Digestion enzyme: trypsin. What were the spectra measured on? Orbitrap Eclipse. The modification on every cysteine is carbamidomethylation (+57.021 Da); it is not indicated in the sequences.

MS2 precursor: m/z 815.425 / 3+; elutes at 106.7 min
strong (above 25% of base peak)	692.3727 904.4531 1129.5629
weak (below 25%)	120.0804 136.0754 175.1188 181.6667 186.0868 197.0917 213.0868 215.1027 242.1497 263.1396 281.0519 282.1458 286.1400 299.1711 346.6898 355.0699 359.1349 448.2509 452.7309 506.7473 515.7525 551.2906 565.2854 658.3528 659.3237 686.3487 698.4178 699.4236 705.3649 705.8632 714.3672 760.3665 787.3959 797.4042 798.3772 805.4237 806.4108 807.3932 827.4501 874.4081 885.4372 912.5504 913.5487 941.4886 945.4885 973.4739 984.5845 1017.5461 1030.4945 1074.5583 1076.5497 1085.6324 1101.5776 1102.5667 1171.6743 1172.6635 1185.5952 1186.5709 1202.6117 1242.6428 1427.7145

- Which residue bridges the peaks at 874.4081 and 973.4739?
  The separation is 99.0658, consistent with valine (V) at residue mass 99.0684.

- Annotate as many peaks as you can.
  y1 +R at 175.1188; y4 +TAT at 448.2509; y6 +PF at 692.3727; y6^2+ at 346.6898; y7 +D at 807.3932; y8 +P at 904.4531; y8^2+ at 452.7309; y10 +GL at 1074.5583; y11 +Q at 1202.6117; y12^2+ +L at 658.3528; b7 at 760.3665; b8 +N at 874.4081; b9 +V at 973.4739; b10 +G at 1030.4945; b10^2+ at 515.7525; b11 +V at 1129.5629; b11^2+ at 565.2854; b12 +L at 1242.6428; b14 +QG at 1427.7145; b14^2+ at 714.3672; y11-NH3 at 1185.5952; b10-H2O^2+ at 506.7473; b14-H2O^2+ at 705.3649; int. QG at 186.0868; int. PD at 213.0868; int. LQ at 242.1497; int. LQG at 299.1711; Imm-F at 120.0804; b14-H2O^2+ M+1 at 705.8632

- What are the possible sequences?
  #1 TSSVFHTNVGVLQGLPDPFTATR - confident, 99%
Probable second peptide in the scan: GWDVSTATLPELLAR/2 at m/z 814.94, with b3 at 359.1349; y6 at 698.4178; y8 at 912.5504; y11 at 1171.6743